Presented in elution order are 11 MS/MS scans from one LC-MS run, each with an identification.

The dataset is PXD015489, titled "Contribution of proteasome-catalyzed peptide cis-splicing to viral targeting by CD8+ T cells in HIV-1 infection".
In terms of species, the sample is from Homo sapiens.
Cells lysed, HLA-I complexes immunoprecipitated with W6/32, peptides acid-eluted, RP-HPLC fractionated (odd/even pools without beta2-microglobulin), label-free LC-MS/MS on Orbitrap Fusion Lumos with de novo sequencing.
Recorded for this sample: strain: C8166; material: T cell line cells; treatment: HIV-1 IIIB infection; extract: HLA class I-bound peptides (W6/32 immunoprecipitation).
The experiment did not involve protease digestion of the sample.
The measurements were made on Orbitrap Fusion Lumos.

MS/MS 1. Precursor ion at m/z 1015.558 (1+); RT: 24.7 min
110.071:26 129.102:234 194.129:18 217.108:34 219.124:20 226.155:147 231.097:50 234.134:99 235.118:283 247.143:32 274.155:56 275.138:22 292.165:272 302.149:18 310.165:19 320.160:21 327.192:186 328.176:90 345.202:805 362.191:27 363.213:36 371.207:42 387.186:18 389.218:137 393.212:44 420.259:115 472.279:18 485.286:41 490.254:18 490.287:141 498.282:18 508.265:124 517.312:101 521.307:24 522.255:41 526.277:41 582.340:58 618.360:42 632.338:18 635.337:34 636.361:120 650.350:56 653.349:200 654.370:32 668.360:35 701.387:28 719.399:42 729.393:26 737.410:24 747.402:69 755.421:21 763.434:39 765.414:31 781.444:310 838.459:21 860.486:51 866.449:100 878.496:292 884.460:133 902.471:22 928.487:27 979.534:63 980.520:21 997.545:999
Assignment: HPKYKTEL
Confidence: high, 99%
Runners-up: none
Modified residues: none
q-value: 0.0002
Marked peaks: 362.19 [y3], 490.29 [y4], 653.35 [y5], 781.44 [y6], 878.50 [y7], 235.12 [b2], 363.21 [b3], 526.28 [b4], 654.37 [b5], 755.42 [b6], 884.46 [b7], 472.28 [y4-H2O], 635.34 [y5-H2O], 763.43 [y6-H2O], 860.49 [y7-H2O], 508.27 [b4-H2O], 636.36 [b5-H2O], 737.41 [b6-H2O], 866.45 [b7-H2O], 498.28 [a4], 997.55 [p-H2O], 226.16 [internal-PK], 231.10 [internal-TE], 292.17 [internal-KY], 389.22 [internal-PKY], 393.21 [internal-YKT], 420.26 [internal-KYK], 517.31 [internal-PKYK], 521.31 [internal-KYKT], 522.26 [internal-YKTE], 618.36 [internal-PKYKT], 747.40 [internal-PKYKTE], 110.07 [Imm-H]

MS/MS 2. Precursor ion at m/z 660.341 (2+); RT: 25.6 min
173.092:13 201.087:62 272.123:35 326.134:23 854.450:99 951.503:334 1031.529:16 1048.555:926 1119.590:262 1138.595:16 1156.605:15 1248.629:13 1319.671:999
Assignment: AEAPPPQKRYY
Confidence: high, 99%
Runners-up: none
Modified residues: none
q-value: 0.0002
Protein: tRNA (guanine-N(7)-)-methyltransferase (METTL1, Q9UBP6)
Marked peaks: 854.45 [y6], 951.50 [y7], 1048.56 [y8], 1119.59 [y9], 1248.63 [y10], 201.09 [b2], 272.12 [b3], 1138.60 [b10], 1031.53 [y8-NH3], 173.09 [a2], 1319.67 [p]

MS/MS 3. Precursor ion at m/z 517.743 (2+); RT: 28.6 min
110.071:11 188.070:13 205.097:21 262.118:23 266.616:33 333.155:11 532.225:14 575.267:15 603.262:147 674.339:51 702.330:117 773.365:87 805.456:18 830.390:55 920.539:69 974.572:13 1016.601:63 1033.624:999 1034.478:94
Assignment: HEAGHAVAGW
Confidence: high, 99%
Runners-up: none
Modified residues: none
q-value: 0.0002
Protein: Mitochondrial inner membrane m-AAA protease component AFG3L2 (AFG3L2, Q9Y4W6)
Marked peaks: 205.10 [y1], 262.12 [y2], 333.16 [y3], 532.23 [b5], 266.62 [b5^2], 603.26 [b6], 702.33 [b7], 773.37 [b8], 830.39 [b9], 575.27 [a6], 674.34 [a7], 1034.48 [p], 110.07 [Imm-H]

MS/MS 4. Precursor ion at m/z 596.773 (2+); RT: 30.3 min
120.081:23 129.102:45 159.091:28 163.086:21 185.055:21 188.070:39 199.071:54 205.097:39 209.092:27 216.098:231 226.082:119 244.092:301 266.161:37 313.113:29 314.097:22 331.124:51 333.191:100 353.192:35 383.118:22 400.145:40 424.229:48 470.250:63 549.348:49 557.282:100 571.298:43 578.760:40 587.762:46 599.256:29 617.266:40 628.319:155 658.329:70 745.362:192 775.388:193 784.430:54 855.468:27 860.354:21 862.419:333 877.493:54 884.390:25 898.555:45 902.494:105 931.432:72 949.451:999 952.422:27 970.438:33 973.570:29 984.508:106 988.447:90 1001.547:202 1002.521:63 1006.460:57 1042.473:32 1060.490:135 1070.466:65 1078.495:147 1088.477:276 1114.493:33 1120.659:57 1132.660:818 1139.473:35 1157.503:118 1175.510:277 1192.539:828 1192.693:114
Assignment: NESSFASHKW
Confidence: high, 99%
Runners-up: none
Modified residues: none
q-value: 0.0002
Protein: Regulator of microtubule dynamics protein 1 (RMDN1, Q96DB5)
Marked peaks: 205.10 [y1], 333.19 [y2], 470.25 [y3], 557.28 [y4], 628.32 [y5], 775.39 [y6], 862.42 [y7], 949.45 [y8], 1078.50 [y9], 244.09 [b2], 331.12 [b3], 860.35 [b8], 988.45 [b9], 931.43 [y8-H2O], 1060.49 [y9-H2O], 226.08 [b2-H2O], 313.11 [b3-H2O], 314.10 [b3-NH3], 400.15 [b4-H2O], 970.44 [b9-H2O], 216.10 [a2], 587.76 [p-H2O^2], 1192.54 [p], 266.16 [internal-HK], 353.19 [internal-SHK], 424.23 [internal-ASHK], 120.08 [Imm-F], 159.09 [Imm-W]

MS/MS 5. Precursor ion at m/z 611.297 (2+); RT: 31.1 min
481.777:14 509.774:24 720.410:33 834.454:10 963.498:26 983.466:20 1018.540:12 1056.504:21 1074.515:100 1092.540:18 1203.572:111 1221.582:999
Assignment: EEQDLERRF
Confidence: fairly high, 90%
Runners-up: none
Modified residues: none
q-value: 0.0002
Protein: EH domain-binding protein 1-like protein 1 (EHBP1L1, Q8N3D4)
Marked peaks: 720.41 [y5], 963.50 [y7], 1092.54 [y8], 1056.50 [b8], 1074.52 [y8-H2O], 1221.58 [p]

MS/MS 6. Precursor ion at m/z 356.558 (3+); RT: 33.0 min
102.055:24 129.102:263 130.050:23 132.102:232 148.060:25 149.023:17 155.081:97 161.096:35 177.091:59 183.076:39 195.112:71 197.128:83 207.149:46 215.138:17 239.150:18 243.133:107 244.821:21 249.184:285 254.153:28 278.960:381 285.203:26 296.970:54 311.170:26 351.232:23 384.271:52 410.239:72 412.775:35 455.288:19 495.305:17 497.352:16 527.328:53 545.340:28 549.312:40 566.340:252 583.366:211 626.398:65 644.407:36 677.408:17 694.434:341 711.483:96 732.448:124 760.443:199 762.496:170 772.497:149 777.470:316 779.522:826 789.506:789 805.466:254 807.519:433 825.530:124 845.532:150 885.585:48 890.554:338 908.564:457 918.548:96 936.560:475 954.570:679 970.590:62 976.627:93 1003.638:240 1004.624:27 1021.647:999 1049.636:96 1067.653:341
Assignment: [Gln->pyro-Glu]-QAKVRKLEL
Confidence: high, 99%
Runners-up: none
Modified residues: cyclisation to pyroglutamate on the N-terminus
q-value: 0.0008
Protein: Nucleoprotein TPR (TPR, P12270)
Marked peaks: 132.10 [y1], 885.59 [y7], 183.08 [b2], 311.17 [b3], 410.24 [b4], 566.34 [b5], 694.43 [b6], 807.52 [b7], 936.56 [b8], 243.13 [y2-H2O], 549.31 [b5-NH3], 677.41 [b6-NH3], 789.51 [b7-H2O], 918.55 [b8-H2O], 155.08 [a2], 779.52 [a7], 908.56 [a8], 1067.65 [p], 384.27 [internal-KVR], 497.35 [internal-VRKL], 527.33 [internal-RKLE], 102.06 [Imm-E]

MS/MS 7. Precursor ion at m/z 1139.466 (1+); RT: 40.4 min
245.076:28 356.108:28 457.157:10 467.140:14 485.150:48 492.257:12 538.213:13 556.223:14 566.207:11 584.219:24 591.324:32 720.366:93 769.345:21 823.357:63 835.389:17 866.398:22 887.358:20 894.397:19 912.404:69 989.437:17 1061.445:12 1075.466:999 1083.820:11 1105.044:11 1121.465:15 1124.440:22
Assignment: [Gln->pyro-Glu]-QEDEVM[Oxidation]RAY
Confidence: fairly high, 90%
Runners-up: none
Modified residues: cyclisation to pyroglutamate on the N-terminus and oxidation on M6
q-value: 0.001
Protein: Actin-related protein 2/3 complex subunit 3 (ARPC3, O15145)
Marked peaks: 356.11 [b3], 485.15 [b4], 584.22 [b5], 887.36 [b7], 492.26 [y4-CH4SO], 591.32 [y5-CH4SO], 720.37 [y6-CH4SO], 835.39 [y7-CH4SO], 467.14 [b4-H2O], 566.21 [b5-H2O], 823.36 [b7-CH4SO], 894.40 [b8-CH4SO], 457.16 [a4], 556.22 [a5], 1075.47 [p-CH4SO], 1121.47 [p-H2O]

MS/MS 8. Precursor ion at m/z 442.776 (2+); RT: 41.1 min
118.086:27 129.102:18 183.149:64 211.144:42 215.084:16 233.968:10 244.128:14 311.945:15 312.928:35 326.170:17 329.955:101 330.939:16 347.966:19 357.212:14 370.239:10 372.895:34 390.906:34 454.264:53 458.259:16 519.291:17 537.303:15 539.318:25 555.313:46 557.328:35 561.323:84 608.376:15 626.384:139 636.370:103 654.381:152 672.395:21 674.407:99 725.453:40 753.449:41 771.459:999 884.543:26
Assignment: PLDKSIVI
Confidence: fairly high, 90%
Runners-up: LPVGSTVLV, very low, 10%
More than one peptide fits the precursor and some of the fragments.
Modified residues: none
Marked peaks for the first candidate: 674.41 [y6], 211.14 [b2], 326.17 [b3], 454.26 [b4], 654.38 [b6], 753.45 [b7], 636.37 [b6-H2O], 183.15 [a2], 626.38 [a6], 725.45 [a7], 884.54 [p], 357.21 [internal-LDK]

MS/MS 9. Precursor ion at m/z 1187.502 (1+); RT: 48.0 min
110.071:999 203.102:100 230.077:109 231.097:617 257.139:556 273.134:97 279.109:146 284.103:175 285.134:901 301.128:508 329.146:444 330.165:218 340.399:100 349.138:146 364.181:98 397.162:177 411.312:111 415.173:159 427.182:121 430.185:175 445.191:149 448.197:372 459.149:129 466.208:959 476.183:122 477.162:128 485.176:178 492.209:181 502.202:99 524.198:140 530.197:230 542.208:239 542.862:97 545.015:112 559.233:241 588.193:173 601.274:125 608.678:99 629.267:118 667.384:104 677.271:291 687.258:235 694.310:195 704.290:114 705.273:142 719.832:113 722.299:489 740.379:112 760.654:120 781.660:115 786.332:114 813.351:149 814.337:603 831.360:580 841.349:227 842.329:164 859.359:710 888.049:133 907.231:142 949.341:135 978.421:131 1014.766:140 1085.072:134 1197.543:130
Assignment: TEVDNYHFY
Confidence: high, 99%
Runners-up: none
Modified residues: none
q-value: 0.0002
Protein: Nuclear factor erythroid 2-related factor 2 (NFE2L2, Q16236)
Marked peaks: 329.15 [y2], 466.21 [y3], 629.27 [y4], 231.10 [b2], 330.17 [b3], 445.19 [b4], 559.23 [b5], 722.30 [b6], 859.36 [b7], 448.20 [y3-H2O], 427.18 [b4-H2O], 542.21 [b5-NH3], 704.29 [b6-H2O], 705.27 [b6-NH3], 841.35 [b7-H2O], 842.33 [b7-NH3], 203.10 [a2], 831.36 [a7], 415.17 [internal-NYH], 492.21 [internal-VDNY], 530.20 [internal-DNYH], 110.07 [Imm-H]

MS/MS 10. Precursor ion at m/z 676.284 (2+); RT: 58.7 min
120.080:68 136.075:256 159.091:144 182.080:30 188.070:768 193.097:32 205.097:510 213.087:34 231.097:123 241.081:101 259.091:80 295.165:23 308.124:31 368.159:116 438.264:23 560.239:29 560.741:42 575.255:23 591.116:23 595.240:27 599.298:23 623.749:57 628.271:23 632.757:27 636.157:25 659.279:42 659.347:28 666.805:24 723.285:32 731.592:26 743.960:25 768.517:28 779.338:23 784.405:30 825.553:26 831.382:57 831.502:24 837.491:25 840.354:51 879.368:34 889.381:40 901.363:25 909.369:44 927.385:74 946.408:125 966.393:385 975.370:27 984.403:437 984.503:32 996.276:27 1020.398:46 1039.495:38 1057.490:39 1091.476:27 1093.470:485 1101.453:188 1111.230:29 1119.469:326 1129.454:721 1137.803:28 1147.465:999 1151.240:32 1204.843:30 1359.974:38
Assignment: EEFDRYSGYW
Confidence: high, 99%
Runners-up: none
Modified residues: none
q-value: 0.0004
Protein: Dipeptidyl peptidase 8 (DPP8, Q6V1X1)
Marked peaks: 205.10 [y1], 368.16 [y2], 831.38 [y6], 946.41 [y7], 1093.47 [y8], 259.09 [b2], 840.35 [b6], 927.39 [b7], 984.40 [b8], 1147.47 [b9], 241.08 [b2-H2O], 659.28 [b5-H2O], 909.37 [b7-H2O], 966.39 [b8-H2O], 1129.45 [b9-H2O], 231.10 [a2], 1119.47 [a9], 308.12 [internal-YSG], 120.08 [Imm-F], 136.08 [Imm-Y], 159.09 [Imm-W]

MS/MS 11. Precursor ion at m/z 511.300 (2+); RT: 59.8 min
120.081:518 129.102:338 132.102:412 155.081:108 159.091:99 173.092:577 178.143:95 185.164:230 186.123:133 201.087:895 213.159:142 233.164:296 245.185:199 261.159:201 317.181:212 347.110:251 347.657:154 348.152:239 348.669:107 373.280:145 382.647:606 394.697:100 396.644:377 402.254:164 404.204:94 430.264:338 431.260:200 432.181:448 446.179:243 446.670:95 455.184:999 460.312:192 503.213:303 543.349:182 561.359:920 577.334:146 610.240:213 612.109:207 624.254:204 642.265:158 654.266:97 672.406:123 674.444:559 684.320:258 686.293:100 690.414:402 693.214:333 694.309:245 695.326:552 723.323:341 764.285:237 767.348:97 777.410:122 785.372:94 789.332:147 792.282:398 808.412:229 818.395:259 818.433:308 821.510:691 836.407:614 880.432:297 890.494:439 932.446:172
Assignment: AEFLTSKLI
Confidence: high, 99%
Runners-up: none
Modified residues: none
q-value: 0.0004
Protein: Pyridine nucleotide-disulfide oxidoreductase domain-containing protein 1 (PYROXD1, Q8WU10)
Marked peaks: 132.10 [y1], 245.19 [y2], 373.28 [y3], 460.31 [y4], 561.36 [y5], 674.44 [y6], 821.51 [y7], 201.09 [b2], 348.15 [b3], 777.41 [b7], 890.49 [b8], 543.35 [y5-H2O], 402.25 [y7-H2O^2], 173.09 [a2], 317.18 [internal-TSK], 430.26 [internal-LTSK], 120.08 [Imm-F]